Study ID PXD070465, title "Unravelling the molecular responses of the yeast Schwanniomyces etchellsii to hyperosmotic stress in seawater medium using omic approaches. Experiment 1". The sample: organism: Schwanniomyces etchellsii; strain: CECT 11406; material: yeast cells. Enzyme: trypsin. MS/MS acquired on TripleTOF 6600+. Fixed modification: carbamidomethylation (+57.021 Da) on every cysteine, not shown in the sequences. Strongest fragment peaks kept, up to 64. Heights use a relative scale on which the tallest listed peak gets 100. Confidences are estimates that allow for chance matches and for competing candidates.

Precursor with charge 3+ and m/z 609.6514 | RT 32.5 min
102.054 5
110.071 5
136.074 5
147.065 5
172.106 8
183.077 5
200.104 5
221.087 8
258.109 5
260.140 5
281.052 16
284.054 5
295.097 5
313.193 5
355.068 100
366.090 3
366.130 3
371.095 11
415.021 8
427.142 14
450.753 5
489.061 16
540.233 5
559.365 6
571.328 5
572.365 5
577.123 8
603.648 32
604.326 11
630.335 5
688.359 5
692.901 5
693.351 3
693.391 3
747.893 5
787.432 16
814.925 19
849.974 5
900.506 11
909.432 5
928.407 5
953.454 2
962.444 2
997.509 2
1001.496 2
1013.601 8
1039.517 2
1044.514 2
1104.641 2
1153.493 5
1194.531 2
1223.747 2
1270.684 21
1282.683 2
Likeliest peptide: QADEIEQILVHQFTR (confidence 99%)
PTMs: none
Theoretical neutral mass: 1825.9323 Da
Explained intensity: 35%
Cleavages seen: 7 of 14
Neutral mass: 1825.932 Da
Order taken from the database: Q1-A2, D3-I5, H11-R15
Explained peaks: {"Imm-E": 102.054, "Imm-H": 110.071, "a2": 172.106, "b2-NH3": 183.077, "b2": 200.104, "b4-NH3": 427.142, "y7²⁺": 450.753, "b5-NH3": 540.233, "y9²⁺": 571.328, "parent-H2O³⁺": 603.648, "y5": 688.359, "y12-H2O²⁺": 747.893, "y6": 787.432, "y7": 900.506, "b8-H2O": 909.432, "y8": 1013.601, "y10": 1270.684}